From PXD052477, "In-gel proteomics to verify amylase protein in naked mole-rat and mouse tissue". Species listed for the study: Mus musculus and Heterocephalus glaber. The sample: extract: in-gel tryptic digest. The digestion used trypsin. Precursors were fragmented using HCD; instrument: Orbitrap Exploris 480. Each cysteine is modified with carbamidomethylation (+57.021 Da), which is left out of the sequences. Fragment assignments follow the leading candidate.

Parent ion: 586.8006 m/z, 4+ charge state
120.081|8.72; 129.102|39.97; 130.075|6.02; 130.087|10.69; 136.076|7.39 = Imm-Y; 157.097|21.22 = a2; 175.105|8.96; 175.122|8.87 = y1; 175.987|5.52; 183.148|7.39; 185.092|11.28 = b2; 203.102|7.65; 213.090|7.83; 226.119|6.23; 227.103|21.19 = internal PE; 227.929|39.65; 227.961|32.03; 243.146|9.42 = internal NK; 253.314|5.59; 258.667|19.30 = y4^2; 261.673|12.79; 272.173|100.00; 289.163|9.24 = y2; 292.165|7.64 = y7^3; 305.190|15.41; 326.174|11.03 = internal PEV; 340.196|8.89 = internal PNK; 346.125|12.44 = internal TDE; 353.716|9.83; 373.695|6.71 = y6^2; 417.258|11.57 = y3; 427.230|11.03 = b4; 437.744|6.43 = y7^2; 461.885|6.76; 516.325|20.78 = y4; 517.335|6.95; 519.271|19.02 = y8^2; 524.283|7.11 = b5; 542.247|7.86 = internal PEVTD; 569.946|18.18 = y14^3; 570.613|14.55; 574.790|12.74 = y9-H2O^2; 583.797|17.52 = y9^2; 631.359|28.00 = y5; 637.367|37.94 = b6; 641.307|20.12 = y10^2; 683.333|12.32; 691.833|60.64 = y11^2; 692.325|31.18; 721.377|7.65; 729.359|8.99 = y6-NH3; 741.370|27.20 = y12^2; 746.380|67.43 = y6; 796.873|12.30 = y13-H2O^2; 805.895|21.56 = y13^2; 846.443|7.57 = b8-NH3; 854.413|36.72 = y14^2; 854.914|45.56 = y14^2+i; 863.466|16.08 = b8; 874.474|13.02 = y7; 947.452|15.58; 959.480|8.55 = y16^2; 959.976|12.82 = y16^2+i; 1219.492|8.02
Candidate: SPNKPLPEVTDEYKN(deam)DVKNR
How sure: confident, 99%
Competing matches: n/a
Modified residues: deamidation on N15
Molecular formula: C101H162N28O36
Bond coverage: 17 of 19
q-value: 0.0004
Neutral mass: 2343.173 Da